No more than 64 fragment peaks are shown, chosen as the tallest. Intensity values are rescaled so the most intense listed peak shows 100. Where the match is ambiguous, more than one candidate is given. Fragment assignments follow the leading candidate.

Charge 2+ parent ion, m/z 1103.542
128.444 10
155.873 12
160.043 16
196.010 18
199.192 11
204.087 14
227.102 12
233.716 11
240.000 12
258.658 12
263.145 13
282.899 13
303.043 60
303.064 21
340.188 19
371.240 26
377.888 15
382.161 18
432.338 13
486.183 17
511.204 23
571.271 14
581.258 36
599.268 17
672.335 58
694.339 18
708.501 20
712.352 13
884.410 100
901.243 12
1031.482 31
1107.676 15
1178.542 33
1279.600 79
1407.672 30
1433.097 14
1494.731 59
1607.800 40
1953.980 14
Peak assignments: y3 +RPV 371.240 | y6 +GED 672.335 | y8 +PD 884.410 | y9 +F 1031.482 | y10 +F 1178.542 | y11 +T 1279.600 | y12 +K 1407.672 | y13 +S 1494.731 | y14 +L 1607.800 | b5 486.183 | b6 +L 599.268 | b7 +L 712.352 | b6-H2O 581.258 | b7-H2O 694.339 | a6 571.271
Possible peptides:
  DGPDTLLSKTFFPDGEDRPV (0.99)
Chemical formula: C98H148N24O34; Protein's organism: Homo sapiens; Neutral mass: 2205.069 Da; Specificity: one end was not made by the enzyme; Residues whose order the peaks leave open: D1-T5, P13-D14, G15-D17, R18-V20

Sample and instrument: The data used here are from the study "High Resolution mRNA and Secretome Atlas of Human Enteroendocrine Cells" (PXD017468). Organism of origin: Homo sapiens. Experimental condition: material: organoid conditioned medium; treatment: forskolin; dose: 10 µM; time: 24 h secretion after 5 days differentiation; extract: 10 kDa filtrate, endogenous peptides. Cleavage enzyme: trypsin. Mass spectrometer Q Exactive HF, fragmentation HCD.